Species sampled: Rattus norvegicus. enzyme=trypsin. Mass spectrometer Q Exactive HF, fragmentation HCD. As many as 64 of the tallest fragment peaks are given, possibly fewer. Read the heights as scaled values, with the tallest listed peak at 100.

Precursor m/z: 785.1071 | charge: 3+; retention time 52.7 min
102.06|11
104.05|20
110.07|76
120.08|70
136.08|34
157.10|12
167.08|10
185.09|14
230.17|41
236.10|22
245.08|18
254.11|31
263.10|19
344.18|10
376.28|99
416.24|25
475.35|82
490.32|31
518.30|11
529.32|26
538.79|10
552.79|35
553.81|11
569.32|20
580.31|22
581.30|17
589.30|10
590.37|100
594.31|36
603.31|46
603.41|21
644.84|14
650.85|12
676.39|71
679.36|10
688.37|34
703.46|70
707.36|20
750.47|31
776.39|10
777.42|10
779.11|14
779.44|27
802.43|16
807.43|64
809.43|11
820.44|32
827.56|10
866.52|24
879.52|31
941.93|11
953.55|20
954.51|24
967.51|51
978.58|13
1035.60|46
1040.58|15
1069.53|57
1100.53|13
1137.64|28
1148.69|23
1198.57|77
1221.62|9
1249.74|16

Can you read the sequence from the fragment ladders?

Precursor (3+) at m/z 785.1071: neutral mass 2352.299 Da.

y ladder (C-terminus first), start = water + proton (19.018):
y1 376.28: +357.26 = K(+229.16)
y2 490.32: +114.04 = N
y3 603.41: +113.09 = L/I
y4 750.47: +147.06 = F
y5 879.52: +129.05 = E
y6 978.58: +99.06 = V
y7 1035.60: +57.02 = G
y8 1148.69: +113.09 = L/I
y9 1249.74: +101.05 = T
Delta (MH+ - last y): 1103.57 = a gap (residues unknown)

The b series goes from the N-terminus, and its starting value is a proton (1.007):
b 707.36: +706.35 = a gap (residues unknown)
b 820.44: +113.08 = L/I
b 967.51: +147.07 = F

Given the precursor mass, the b ion at 967.51 and the y ion at 1249.74 break bonds that are 137.06 apart: H

These steps get as far as [706.35]LFHTLGVEFLNK(tmt), leaving the gaps open. Leu and Ile weigh the same, so both are written L.

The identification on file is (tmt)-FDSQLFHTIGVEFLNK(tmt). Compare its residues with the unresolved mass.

(tmt)-FDSQ accounts for the 706.35 gap (calc. 706.349).
The whole peptide comes to 2352.288 Da, against 2352.299 measured.

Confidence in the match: confident
Fragment matches: imm. E = 102.06 | imm. H = 110.07 | imm. F = 120.08 | int GV = 157.10 | whole tag = 230.17 | y1 = 376.28 | y2 = 490.32 | b7(2+) = 552.79 | b8-H2O(2+) = 594.31 | b8(2+) = 603.31 | y3 = 603.41 | b9-H2O(2+) = 650.85 | b10-H2O(2+) = 679.36 | b10(2+) = 688.37 | b4 = 707.36 | y4 = 750.47 | parent-H2O(3+) = 779.11 | parent-NH3(3+) = 779.44 | b12(2+) = 802.43 | b5 = 820.44 | y5 = 879.52 | b6 = 967.51 | y6 = 978.58 | y7 = 1035.60 | y8 = 1148.69 | y9 = 1249.74